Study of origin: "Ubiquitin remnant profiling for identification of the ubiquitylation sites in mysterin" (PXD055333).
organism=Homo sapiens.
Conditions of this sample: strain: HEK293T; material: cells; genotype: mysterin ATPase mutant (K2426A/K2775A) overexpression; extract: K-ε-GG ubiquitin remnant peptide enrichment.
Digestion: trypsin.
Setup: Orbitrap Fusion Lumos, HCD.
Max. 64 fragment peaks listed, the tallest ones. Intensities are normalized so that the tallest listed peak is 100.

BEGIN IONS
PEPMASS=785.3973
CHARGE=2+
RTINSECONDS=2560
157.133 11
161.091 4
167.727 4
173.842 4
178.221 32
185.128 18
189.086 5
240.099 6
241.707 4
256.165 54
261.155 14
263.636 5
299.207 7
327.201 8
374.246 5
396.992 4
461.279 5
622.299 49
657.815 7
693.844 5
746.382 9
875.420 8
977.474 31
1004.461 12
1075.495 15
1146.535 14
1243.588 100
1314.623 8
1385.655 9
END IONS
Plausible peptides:
1) ALAAPAAEEK(gg)EEAR [99%]
PTMs: a diglycine remnant of ubiquitin on K10
Chemical formula: C65H108N20O25
Cleavages seen: 8 of 13
From protein: Large neutral amino acids transporter small subunit 1 (SLC7A5, Q01650)
Protein positions: 10-23
Protein's organism: Homo sapiens
Precursor neutral mass: 1568.780 Da
Residues whose order the peaks leave open: A1-L2, K10-R14
Peak assignments: 1243.588 [y10], 256.165 [b3], 622.299 [y10²⁺], 185.128 [b2], 1075.495 [y8], 1146.535 [y9], 1004.461 [y7], 157.133 [a2], 1385.655 [y12], 746.382 [y5], 875.420 [y6], 1314.623 [y11], 327.201 [b4], 657.815 [y11²⁺], 299.207 [a4]